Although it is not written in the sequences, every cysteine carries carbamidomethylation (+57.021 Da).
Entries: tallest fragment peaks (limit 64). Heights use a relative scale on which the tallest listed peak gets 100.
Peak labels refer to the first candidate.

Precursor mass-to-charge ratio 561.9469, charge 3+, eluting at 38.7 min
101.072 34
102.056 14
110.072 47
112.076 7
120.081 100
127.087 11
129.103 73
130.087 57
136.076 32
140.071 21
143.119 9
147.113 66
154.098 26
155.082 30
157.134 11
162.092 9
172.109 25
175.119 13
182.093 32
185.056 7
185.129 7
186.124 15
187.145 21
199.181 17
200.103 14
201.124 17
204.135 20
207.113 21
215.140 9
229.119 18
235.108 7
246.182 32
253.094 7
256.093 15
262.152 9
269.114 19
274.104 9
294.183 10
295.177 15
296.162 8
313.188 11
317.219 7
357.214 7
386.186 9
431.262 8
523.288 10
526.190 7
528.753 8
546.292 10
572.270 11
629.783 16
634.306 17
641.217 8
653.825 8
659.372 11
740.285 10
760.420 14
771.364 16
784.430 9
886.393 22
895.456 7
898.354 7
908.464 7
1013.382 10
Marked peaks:
101.072  a1
102.056  E immonium
110.072  H immonium
129.103  y1-H2O
130.087  y1-NH3
147.113  y1
172.109  a2
182.093  b2-H2O
200.103  b2
246.182  y2
256.093  internal DSA-H2O
274.104  internal DSA
295.177  b3-H2O
296.162  b3-NH3
313.188  b3
357.214  y3-H2O
386.186  y7^2
523.288  b5-H2O
528.753  y10^2
572.270  y11^2
629.783  y12^2
634.306  y6
771.364  y7
886.393  y8
895.456  b9-H2O
Peptide: QALLDSAVDHGSDEVK, probability 99%
Share of listed intensity explained: 49%
Protein: T-complex protein 1 subunit beta (CCT2, F6TK05)
Location: 191-206
Protein's organism: Equus caballus
Order taken from the database: Q1-A2, A7-V8, G11-E14

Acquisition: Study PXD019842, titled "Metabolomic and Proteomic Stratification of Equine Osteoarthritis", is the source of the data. The sample material stems from Equus caballus. Sample details: material: synovial fluid; extract: ProteoMiner depleted. Enzymatic digestion was performed using trypsin. Mass spectrometer used: Q Exactive.